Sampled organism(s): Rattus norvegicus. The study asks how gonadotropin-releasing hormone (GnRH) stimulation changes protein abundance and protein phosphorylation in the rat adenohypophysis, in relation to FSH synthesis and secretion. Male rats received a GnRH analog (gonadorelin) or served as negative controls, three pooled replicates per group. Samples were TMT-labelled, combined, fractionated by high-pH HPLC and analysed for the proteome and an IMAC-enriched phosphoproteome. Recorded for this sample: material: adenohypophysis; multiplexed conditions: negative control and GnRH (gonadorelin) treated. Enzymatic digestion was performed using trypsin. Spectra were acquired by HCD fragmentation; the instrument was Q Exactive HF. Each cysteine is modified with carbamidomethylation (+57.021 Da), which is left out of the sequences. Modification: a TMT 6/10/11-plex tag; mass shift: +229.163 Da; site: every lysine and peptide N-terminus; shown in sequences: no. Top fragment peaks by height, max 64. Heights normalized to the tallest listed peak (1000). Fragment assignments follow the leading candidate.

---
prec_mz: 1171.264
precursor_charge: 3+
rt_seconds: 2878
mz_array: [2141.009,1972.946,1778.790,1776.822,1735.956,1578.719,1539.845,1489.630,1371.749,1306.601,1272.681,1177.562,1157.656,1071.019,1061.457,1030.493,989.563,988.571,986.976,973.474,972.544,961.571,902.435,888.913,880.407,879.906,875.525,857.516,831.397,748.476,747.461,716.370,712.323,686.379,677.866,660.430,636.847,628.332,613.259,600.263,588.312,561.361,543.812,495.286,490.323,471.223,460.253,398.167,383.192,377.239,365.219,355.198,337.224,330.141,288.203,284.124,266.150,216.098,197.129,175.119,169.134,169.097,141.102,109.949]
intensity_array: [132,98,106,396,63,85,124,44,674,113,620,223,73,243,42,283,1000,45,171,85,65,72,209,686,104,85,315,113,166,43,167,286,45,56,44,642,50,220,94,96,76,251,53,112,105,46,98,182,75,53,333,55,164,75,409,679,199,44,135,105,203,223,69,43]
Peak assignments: 175.119 -> y1 +R | 288.203 -> y2 +L | 460.253 -> y4 +GD | 588.312 -> y5 +Q | 716.370 -> y6 +Q | 831.397 -> y7 +D | 902.435 -> y8 +A | 973.474 -> y9 +A | 1030.493 -> y10 +G | 1177.562 -> y11 +F | 1306.601 -> y12 +E | 1578.719 -> y15 +GSQ | 1776.822 -> y17 +PT | 888.913 -> y17^2 | 1972.946 -> y19 +PV | 986.976 -> y19^2 | 1071.019 -> y21^2 +PA | 377.239 -> b1 +F | 490.323 -> b2 +L | 561.361 -> b3 +A | 660.430 -> b4 +V | 747.461 -> b5 +S | 875.525 -> b6 +Q | 989.563 -> b7 +N | 1157.656 -> b9 +PA | 1272.681 -> b10 +D | 1371.749 -> b11 +V | 1539.845 -> b13 +PA | 1735.956 -> b15 +PV | 879.906 -> y17-H2O^2 | 880.407 -> y17-NH3^2 | 857.516 -> b6-H2O | 972.544 -> b7-NH3 | 961.571 -> a7 | 141.102 -> int. PA-CO | 169.097 -> int. PA | 169.134 -> int. VP-CO | 197.129 -> int. VP | 216.098 -> int. SQ | 266.150 -> int. PAP | 284.124 -> int. PAD | 330.141 -> int. SQN | 355.198 -> int. VPTG | 365.219 -> int. VPAP | 383.192 -> int. PADV | 398.167 -> int. NPAD | 471.223 -> int. PTGSQ | 600.263 -> int. PTGSQE
Putative IDs: {"FLAVSQNPADVPAPVPTGSQEFGAADQQGDLR": "99%"}
Modified residues: only the fixed ones
Calculated mass: 3510.7582 Da
Explained intensity: 89%
Backbone bonds with an ion: 24 of 31
From protein: Golgin subfamily A member 2 (Golga2, Q62839)
Measured neutral mass: 3510.770 Da